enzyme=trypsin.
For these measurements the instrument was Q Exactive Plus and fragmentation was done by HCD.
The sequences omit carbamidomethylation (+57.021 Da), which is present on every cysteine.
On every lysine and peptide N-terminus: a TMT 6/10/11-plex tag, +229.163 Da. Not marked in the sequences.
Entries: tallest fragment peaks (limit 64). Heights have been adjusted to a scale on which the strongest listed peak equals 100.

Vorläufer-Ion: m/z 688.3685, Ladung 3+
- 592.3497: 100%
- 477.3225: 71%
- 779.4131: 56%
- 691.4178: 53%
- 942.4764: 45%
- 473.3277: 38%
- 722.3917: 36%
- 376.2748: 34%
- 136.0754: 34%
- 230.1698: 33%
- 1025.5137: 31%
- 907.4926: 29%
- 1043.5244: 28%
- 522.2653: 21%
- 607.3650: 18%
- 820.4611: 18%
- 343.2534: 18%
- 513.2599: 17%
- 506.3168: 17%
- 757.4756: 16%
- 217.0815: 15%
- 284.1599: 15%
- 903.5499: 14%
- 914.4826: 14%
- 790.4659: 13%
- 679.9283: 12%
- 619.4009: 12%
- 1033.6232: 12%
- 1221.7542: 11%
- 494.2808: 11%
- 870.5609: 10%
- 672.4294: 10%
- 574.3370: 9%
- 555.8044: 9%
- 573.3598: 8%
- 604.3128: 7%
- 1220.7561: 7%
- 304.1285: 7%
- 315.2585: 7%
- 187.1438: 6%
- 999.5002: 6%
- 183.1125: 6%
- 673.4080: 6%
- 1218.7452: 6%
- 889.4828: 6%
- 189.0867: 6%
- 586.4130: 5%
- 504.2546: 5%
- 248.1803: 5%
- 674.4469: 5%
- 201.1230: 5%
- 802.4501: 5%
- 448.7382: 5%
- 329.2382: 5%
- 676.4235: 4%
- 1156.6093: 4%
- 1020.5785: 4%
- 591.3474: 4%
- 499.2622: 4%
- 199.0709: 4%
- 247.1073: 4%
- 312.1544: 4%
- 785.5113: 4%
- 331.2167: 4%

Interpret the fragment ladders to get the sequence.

The precursor is at m/z 688.3685, its charge is 3+, and its neutral mass is 2062.084 Da.

y series, C-terminal end first, starting from the mass of water plus a proton (19.018):
y1 376.2748: +357.2570 = K(+229.16)
y2 477.3225: +101.0477 = T
y3 592.3497: +115.0272 = D
y4 691.4178: +99.0681 = V
y5 820.4611: +129.0433 = E
y6 907.4926: +87.0315 = S
y7 1020.5785: +113.0859 = L/I
Mass difference, last y ion to MH+: 1042.51 = an unassigned stretch

Reading the b ions from the N-terminus, with a proton (1.007) as the start:
b1 331.2167: +330.2094 = T with the terminal +229.16
b2 494.2808: +163.0641 = Y
b3 607.3650: +113.0842 = L/I
b4 722.3917: +115.0267 = D
b5 779.4131: +57.0214 = G
b6 942.4764: +163.0633 = Y
b7 1043.5244: +101.0480 = T
b8 1156.6093: +113.0849 = L/I

Match = TYLDGYTLSEVDTK, mass (calc.) = 2062.088 Da. The steps do not tell L from I, so the letters chosen there are not shown by the ladders.

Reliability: near certain
Fragment assignments: 136.0754 imm Y | 183.1125 int. LS-H2O | 189.0867 int. SE-CO | 199.0709 int. SE-H2O | 201.1230 int. LS | 217.0815 int. SE | 230.1698 cleaved tag | 331.2167 b1 | 376.2748 y1 | 477.3225 y2 | 494.2808 b2 | 574.3370 y3-H2O | 592.3497 y3 | 607.3650 b3 | 673.4080 y4-H2O | 691.4178 y4 | 722.3917 b4 | 779.4131 b5 | 802.4501 y5-H2O | 820.4611 y5 | 889.4828 y6-H2O | 907.4926 y6 | 914.4826 a6 | 942.4764 b6 | 1020.5785 y7 | 1025.5137 b7-H2O | 1043.5244 b7 | 1156.6093 b8
Apparently also in the isolation window: LYLGNLPK/2 at m/z 688.44, with 473.3277 y2 | 506.3168 b2 | 586.4130 y3 | 619.4009 b3 | 676.4235 b4 | 757.4756 y5 | 790.4659 b5 | 870.5609 y6 | 903.5499 b6 | 1033.6232 y7